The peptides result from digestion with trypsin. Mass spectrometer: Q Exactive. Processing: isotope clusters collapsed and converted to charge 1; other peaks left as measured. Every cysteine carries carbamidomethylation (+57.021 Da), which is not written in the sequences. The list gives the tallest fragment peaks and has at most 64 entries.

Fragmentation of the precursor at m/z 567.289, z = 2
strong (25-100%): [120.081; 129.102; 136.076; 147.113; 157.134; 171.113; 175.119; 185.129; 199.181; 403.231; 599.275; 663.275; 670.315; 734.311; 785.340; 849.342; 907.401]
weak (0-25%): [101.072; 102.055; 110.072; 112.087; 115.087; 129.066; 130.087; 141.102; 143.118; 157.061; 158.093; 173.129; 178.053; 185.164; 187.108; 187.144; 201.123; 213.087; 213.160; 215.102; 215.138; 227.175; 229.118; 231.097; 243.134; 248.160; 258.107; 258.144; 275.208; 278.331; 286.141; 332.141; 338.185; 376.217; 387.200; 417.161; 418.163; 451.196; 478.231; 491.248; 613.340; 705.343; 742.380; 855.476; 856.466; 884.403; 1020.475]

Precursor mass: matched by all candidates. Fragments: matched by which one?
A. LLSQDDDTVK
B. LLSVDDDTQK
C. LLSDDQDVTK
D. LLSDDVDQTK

(D)

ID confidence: 99%
Fragment matches:
101.072: immonium Q
129.102: y1-H2O
130.087: y1-NH3
147.113: y1
199.181: a2
227.175: b2
248.160: y2
376.217: y3
491.248: y4
705.343: y6
907.401: y8
1020.475: y9